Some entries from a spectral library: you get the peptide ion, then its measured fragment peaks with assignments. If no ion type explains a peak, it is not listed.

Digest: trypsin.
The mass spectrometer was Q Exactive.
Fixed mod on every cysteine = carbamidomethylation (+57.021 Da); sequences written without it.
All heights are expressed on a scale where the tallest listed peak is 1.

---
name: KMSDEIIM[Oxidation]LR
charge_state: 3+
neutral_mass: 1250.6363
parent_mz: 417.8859
mz_array: [484.3241,548.3217,371.2400,435.2398,175.1190,288.2028,591.2430,462.2010,704.3270,573.2322,102.0552,271.1756,332.1089,597.4106,104.0532,260.1434,274.6642]
intensity_array: [1.00,0.56,0.48,0.46,0.36,0.28,0.27,0.17,0.16,0.13,0.12,0.08,0.08,0.08,0.06,0.06,0.05]
label: ["y4-CH4SO","y4","y3-CH4SO","y3","y1","y2","b5","b4","b6","b5-H2O","imm. E","y2-NH3","internal SDE","y5-CH4SO","imm. M","b2","y4^2+"]
P(correct): 0.99

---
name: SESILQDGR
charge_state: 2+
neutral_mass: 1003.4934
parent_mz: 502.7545
mz_array: [588.3104,788.4272,86.0969,232.1407,189.0871,217.0821,475.2261,286.1035,701.3948,173.1286,304.1139,175.1191,102.0555,347.1677,201.1233,458.1998,84.0449,242.1504,88.0400,399.1870,112.0874]
intensity_array: [1.00,0.96,0.65,0.56,0.55,0.47,0.37,0.34,0.28,0.21,0.19,0.17,0.12,0.11,0.11,0.08,0.07,0.06,0.06,0.05,0.04]
label: ["y5","y7","imm. L/I","y2","a2","b2","y4","b3-H2O","y6","internal SI-CO","b3","y1","imm. E","y3","internal SI","y4-NH3","imm. E-H2O","internal LQ","imm. D","b4-H2O","imm. R-NH3"]
P(correct): 0.99

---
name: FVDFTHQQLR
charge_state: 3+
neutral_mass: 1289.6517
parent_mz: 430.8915
mz_array: [120.0810,681.3799,544.3208,782.4267,219.1494,235.1077,1044.5238,110.0715,929.4965,416.2616,175.1190,239.1145,527.2943,764.4167,1143.5896,263.1032,288.2038,526.3092,187.1081,215.1028,266.1255,247.1450,514.2542,456.2483,513.7618,664.3566,374.1752]
intensity_array: [1.00,0.50,0.31,0.31,0.21,0.17,0.16,0.13,0.10,0.08,0.08,0.04,0.04,0.04,0.04,0.03,0.02,0.02,0.02,0.02,0.02,0.02,0.02,0.01,0.01,0.01,0.01]
label: ["imm. F","y5","y4","y6","a2","internal DF-CO","y8","imm. H","y7","y3","y1","internal TH","y4-NH3","y6-H2O","y9","internal DF","y2","y4-H2O","internal VD-CO","internal VD","internal HQ","b2","y8-NH3^2+","y7-H2O^2+","y8-H2O^2+","y5-NH3","b6^2+"]
P(correct): 0.99

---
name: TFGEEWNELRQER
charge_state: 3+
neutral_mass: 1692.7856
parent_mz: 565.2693
mz_array: [1445.6757,221.1287,1259.6124,120.0810,1592.7485,1130.5688,175.1191,927.4636,1388.6562,701.4072,1428.6562,1241.6028,684.3781,1113.5447,351.2064,187.0716,249.1236,813.4195,571.2941,159.0764,432.2203,1370.6501,244.0936,714.3419,226.0830,316.1139,472.7497]
intensity_array: [1.00,0.30,0.16,0.14,0.13,0.13,0.08,0.06,0.06,0.05,0.04,0.03,0.03,0.03,0.03,0.03,0.03,0.02,0.02,0.02,0.02,0.02,0.02,0.02,0.02,0.01,0.01]
label: ["y11","a2","y9","imm. F","y12","y8","y1","y7-NH3","y10","y5","y11-NH3","y9-H2O","y5-NH3","y8-NH3","y5^2+","internal GE","b2","y6-NH3","y4-NH3","internal GE-CO","y3","y10-H2O","internal NE","y11-H2O^2+","internal NE-H2O","internal GEE","y7^2+"]
P(correct): 0.99

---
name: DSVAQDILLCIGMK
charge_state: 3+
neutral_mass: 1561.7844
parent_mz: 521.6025
mz_array: [721.3740,608.2906,834.4604,147.1129,315.1308,335.1743,616.2606,284.1243,448.2629,501.2310,373.1719,331.1457,302.1359,129.1024]
intensity_array: [1.00,0.49,0.30,0.26,0.25,0.23,0.23,0.21,0.13,0.12,0.12,0.11,0.10,0.10]
label: ["y6","y5","y7","y1","internal AQD","y3","b6","b3-H2O","y4","b5","b4","internal CIG","b3","y1-H2O"]
P(correct): 0.99